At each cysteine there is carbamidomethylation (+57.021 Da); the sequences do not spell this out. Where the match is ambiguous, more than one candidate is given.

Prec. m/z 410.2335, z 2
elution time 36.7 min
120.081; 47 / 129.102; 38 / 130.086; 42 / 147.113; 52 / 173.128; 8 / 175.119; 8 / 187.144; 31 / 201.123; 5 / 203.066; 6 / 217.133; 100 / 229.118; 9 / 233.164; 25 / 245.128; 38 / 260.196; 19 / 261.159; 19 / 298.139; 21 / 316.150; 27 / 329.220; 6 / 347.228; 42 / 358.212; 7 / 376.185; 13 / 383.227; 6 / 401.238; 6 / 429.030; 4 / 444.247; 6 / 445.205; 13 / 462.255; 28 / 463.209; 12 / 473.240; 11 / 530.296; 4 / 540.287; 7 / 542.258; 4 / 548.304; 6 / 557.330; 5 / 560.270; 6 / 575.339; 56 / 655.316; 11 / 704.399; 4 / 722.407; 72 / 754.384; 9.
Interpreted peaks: imm. F 120.081, y1-H2O 129.102, y1-NH3 130.086, y1 147.113, internal-SL-CO 173.128, internal-SL 201.123, internal-DS 203.066, a2 217.133, internal-LD 229.118, internal-FL-CO 233.164, b2 245.128, y2 260.196, internal-FL 261.159, internal-LDS-H2O 298.139, internal-LDS 316.150, y3-H2O 329.220, y3 347.228, b3 358.212, internal-FLD 376.185, y4-H2O 444.247, y4 462.255, b4 473.240, b5-H2O 542.258, y5-H2O 557.330, b5 560.270, y5 575.339, y6-H2O 704.399, y6 722.407
Best hit: PFLDSLK, 99%
Explained intensity: 86%
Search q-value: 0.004
Precursor neutral mass: 818.452 Da
Specificity: one end was not made by the enzyme

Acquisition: The digesting enzyme was trypsin. The instrument in this experiment was Q Exactive; ions were fragmented by HCD.